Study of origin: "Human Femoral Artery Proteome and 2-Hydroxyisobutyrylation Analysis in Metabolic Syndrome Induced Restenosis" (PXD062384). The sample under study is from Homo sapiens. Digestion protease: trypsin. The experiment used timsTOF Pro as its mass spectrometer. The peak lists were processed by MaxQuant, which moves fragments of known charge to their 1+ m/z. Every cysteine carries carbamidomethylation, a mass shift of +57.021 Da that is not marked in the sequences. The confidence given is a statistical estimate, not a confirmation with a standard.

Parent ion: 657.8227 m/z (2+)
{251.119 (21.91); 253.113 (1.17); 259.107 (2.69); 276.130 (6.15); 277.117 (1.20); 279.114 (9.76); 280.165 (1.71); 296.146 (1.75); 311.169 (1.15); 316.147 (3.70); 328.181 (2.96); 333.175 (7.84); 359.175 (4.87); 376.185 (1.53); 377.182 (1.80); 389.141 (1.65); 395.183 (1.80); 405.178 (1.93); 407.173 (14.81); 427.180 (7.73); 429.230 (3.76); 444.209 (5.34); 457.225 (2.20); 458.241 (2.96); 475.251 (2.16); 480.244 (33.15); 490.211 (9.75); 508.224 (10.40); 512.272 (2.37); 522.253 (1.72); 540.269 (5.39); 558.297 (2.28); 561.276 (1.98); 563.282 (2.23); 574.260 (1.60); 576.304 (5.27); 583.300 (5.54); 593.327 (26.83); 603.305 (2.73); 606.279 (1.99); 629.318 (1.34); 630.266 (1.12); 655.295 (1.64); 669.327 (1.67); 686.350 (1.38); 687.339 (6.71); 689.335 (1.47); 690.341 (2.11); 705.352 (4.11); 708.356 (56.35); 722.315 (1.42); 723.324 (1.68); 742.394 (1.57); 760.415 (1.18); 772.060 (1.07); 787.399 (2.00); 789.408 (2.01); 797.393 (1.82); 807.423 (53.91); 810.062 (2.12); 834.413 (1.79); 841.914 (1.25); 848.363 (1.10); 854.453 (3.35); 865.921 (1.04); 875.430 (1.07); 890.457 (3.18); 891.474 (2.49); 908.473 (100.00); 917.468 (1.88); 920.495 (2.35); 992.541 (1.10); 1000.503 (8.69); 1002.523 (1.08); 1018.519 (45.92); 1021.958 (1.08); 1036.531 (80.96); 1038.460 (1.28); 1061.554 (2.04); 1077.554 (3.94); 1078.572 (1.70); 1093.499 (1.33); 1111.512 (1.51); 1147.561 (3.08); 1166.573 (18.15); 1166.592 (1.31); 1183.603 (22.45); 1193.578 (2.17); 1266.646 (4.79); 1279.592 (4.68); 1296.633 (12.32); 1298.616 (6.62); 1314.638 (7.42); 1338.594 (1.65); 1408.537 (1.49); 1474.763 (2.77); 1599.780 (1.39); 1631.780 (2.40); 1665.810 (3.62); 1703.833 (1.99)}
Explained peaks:
908.473,y8
1036.531,y9
708.356,y6
807.423,y7
1018.519,y9-H2O
480.244,y4
593.327,y5
1183.603,y10
251.119,a2
1166.573,y10-NH3
407.173,b3
508.224,b4
279.114,b2
490.211,b4-H2O
333.175,y3
1314.638,p
583.300,y10-H2O 2+
444.209,int(QTVD)
576.304,y5-NH3
316.147,y3-NH3
890.457,y8-H2O
259.107,int(FE-H2O)
475.251,int(VDLF)
690.341,y6-H2O
789.408,y7-H2O
377.182,int(FQT)
376.185,int(DLF)
1111.512,b9
722.315,b6
1093.499,b9-H2O
277.117,int(FE)
Suggested sequence: MFQTVDLFEGK
Assignment confidence: secure, 99%
Other candidates: -
Mods: none
Theoretical neutral mass: 1313.6326 Da
Error: -1.3 ppm
Matched intensity: 75%
Protein match: Transgelin (TAGLN, Q01995)
Position in protein: 111-121
Termini: one end was not made by the enzyme
Stretches of unproven order: G10-K11